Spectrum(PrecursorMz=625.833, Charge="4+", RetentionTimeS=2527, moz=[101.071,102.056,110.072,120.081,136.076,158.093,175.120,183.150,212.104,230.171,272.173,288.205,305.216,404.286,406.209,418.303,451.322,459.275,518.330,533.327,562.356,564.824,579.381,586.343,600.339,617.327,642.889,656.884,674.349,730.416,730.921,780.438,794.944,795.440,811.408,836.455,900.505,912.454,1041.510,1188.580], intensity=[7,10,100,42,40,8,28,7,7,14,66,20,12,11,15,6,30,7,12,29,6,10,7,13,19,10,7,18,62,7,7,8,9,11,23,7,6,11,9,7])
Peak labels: imm E = 102.06 | imm H = 110.07 | imm F = 120.08 | y1-NH3 = 158.09 | y1 = 175.12 | int. PN = 212.10 | y2 = 288.21 | cleaved tag = 305.22 | y7 2+ = 406.21 | b1 = 418.30 | b5 2+ = 459.28 | b2 = 533.33 | b7 2+ = 564.82 | b8 2+ = 600.34 | y5 = 617.33 | b9 2+ = 656.88 | y6 = 674.35 | b10 2+ = 730.42 | b10 2+ isotope = 730.92 | b11 2+ = 794.94 | b11 2+ isotope = 795.44 | y7 = 811.41 | b12-H2O 2+ = 836.46 | b5-NH3 = 900.51 | y8 = 912.45 | y9 = 1041.51 | y10 = 1188.58
Match: (+304.21)-LDLRDPNALFETHGAEEIR
Est. probability: 99%
Theoretical neutral mass: 2499.3042 Da | Intensity explained: 69% | Cleavages seen: 13 of 18 | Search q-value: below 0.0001 | Measured neutral mass: 2499.303 Da | Residues the ladder does not order: L3-D5, P6-N7, A15-E17

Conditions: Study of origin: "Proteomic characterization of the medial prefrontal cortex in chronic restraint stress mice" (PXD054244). The origin of the sample is Mus musculus. Sample conditions: material: medial prefrontal cortex. Protease used: trypsin. Instrument for these spectra: Orbitrap Fusion Lumos.